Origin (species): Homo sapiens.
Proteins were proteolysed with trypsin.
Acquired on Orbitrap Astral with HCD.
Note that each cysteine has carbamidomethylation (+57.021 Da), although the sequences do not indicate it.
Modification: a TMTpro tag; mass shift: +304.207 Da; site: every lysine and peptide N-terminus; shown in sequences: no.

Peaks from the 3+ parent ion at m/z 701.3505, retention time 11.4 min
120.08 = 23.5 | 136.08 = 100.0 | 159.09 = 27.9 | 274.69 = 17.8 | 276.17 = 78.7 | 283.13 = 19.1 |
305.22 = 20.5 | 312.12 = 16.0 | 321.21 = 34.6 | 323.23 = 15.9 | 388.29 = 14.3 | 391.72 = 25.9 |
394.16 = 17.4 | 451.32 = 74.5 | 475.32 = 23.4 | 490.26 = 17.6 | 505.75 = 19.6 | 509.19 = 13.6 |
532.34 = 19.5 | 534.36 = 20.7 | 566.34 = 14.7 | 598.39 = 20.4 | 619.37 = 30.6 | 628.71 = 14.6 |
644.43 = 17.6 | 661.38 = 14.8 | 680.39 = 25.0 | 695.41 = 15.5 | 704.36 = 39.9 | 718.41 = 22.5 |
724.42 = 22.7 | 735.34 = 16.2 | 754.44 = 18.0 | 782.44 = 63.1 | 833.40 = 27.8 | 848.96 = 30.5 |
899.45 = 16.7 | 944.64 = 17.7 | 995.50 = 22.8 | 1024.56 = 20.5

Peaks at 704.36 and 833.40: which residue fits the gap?
Spacing 129.04 -> glutamate (E), residue mass 129.04.

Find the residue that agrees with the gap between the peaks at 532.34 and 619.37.
The spacing comes out at 87.03. That corresponds to serine (S), residue mass 87.03.

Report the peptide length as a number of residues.
15 residues long.

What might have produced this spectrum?
LNSYLENMEVDVDTR (0.99)

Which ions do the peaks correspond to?
imm. Y 136.08 | y2 276.17 | y4 490.26 | b2 532.34 | b3 619.37 | y6 704.36 | a4 754.44 | b4 782.44 | y7 833.40 | b6 1024.56

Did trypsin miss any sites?
Zero missed sites.

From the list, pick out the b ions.
b2, b3, b4 and b6.

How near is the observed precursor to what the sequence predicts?
A theoretical m/z of 701.3514 puts the error at -1.2 ppm.